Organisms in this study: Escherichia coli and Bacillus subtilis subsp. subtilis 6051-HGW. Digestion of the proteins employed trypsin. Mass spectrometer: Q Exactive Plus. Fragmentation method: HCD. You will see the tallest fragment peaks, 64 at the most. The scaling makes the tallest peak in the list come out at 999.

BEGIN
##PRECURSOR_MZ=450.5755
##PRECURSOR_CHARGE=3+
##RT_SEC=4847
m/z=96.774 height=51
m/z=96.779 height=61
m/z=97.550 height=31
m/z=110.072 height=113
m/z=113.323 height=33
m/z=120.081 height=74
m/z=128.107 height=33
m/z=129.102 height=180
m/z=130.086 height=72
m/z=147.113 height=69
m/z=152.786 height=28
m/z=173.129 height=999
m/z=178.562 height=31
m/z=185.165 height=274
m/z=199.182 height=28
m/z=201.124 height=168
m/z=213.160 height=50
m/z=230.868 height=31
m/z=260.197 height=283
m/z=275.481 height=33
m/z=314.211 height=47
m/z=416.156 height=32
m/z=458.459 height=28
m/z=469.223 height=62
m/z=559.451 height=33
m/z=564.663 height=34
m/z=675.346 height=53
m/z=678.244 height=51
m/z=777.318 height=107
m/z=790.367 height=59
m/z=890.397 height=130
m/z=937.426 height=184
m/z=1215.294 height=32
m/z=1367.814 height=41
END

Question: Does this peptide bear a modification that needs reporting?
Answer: Modifications to report: none.

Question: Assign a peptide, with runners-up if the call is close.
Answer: SLLVFDHYDLK, probability 99%

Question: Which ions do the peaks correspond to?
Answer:
110.072,imm. H
120.081,imm. F
129.102,y1-H2O+
130.086,y1-NH3+
147.113,y1+
173.129,a2+
185.165,int LV-CO
201.124,b2+
213.160,int LV
260.197,y2+
314.211,b3+
416.156,int DHY
469.223,y7++
675.346,y5+
790.367,y6+

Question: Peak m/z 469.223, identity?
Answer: Peak at m/z 469.223, assigned y7++: the last 7 residues (FDHYDLK), charge 2+.

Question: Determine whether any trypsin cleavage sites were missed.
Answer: No site was missed.

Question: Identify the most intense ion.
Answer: mz=173.129; ion=a2+; description=the first 2 residues (SL), charge 1+, minus CO

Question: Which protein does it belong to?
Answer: Uncharacterized membrane protein YvbJ (yvbJ, O32247, Bacillus subtilis), residues 157 to 167.